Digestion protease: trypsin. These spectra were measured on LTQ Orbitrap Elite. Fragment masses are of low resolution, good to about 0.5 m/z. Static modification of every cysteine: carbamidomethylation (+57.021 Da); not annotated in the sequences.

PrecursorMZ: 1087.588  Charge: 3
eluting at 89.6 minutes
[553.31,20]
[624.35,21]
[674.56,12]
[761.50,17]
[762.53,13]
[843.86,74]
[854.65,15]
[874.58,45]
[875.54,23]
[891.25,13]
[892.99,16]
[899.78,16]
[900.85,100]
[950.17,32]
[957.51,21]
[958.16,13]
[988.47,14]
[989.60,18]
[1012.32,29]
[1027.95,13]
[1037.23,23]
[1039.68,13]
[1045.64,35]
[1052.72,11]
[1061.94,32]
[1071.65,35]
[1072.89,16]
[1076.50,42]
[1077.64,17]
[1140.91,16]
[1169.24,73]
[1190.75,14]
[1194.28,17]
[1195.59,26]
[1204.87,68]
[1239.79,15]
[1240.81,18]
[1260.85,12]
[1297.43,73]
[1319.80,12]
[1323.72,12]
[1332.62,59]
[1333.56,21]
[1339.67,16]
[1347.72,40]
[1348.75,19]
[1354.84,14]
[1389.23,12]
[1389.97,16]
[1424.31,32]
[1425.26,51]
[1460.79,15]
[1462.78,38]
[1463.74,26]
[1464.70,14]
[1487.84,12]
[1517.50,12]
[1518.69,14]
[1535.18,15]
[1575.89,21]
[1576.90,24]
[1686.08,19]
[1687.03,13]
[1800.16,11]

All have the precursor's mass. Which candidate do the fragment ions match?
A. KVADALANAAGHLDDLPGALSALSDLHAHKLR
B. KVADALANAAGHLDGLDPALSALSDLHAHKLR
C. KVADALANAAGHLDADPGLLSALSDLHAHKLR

The answer is A. Totals of matched b and y ions: 26 for A, 21 for B and 21 for C.

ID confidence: very strong
Peak assignments: y4 553.31; y5 624.35; b14(2+) or y12(2+) 674.56; y6 761.50; y16(2+) 843.86; y7 874.58; y7 isotope 875.54; b19(2+) 900.85; y28(3+) 950.17; y18(2+) or b20(2+) 957.51; y29(3+) 988.47; y8 989.60; y20(2+) 1071.65; y9 1076.50; y9 isotope 1077.64; b25(2+) 1194.28; y24(2+) 1239.79; y11 1260.85; y26(2+) 1332.62; y12 or b14 1347.72; b28(2+) 1354.84; y27(2+) 1389.23; y28(2+) 1424.31; y13 1460.79; b15 1462.78; b15 isotope 1463.74; y30(2+) 1517.50; b16 1575.89; b16 isotope 1576.90; y16 1686.08; y16 isotope 1687.03